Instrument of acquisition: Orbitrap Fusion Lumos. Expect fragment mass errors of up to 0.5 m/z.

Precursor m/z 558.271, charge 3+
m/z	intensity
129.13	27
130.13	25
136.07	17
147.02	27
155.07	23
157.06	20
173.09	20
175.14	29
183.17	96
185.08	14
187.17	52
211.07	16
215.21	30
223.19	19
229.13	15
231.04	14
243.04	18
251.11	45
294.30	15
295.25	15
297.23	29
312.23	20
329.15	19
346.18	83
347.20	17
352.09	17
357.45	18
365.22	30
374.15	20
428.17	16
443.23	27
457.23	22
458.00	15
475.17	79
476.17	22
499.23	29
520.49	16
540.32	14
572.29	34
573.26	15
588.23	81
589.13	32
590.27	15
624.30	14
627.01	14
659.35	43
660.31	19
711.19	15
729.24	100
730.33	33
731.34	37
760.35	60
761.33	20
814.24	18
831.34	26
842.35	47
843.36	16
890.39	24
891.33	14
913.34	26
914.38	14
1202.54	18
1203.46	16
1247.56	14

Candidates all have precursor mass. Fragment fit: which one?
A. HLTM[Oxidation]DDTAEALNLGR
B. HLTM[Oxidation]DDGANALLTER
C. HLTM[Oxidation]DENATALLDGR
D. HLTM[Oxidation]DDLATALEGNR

Option: D; peptide: HLTM[Oxidation]DDLATALEGNR.

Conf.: almost certain, 99%
Peaks accounted for: 157.06 [y1-H2O]; 175.14 [y1]; 223.19 [a2]; 251.11 [b2]; 329.15 [y3-NH3]; 346.18 [y3]; 352.09 [b3]; 365.22 [b6²⁺]; 457.23 [b8²⁺ or y4-H2O]; 475.17 [y4]; 476.17 [y4 iso1]; 499.23 [b4]; 588.23 [y5]; 589.13 [y5 iso1]; 659.35 [y6]; 660.31 [y6 iso1]; 729.24 [b6]; 730.33 [b6 iso1]; 760.35 [y7]; 761.33 [y7 iso1]; 831.34 [y8]; 842.35 [b7]; 843.36 [b7 iso1]; 913.34 [b8]; 914.38 [b8 iso1]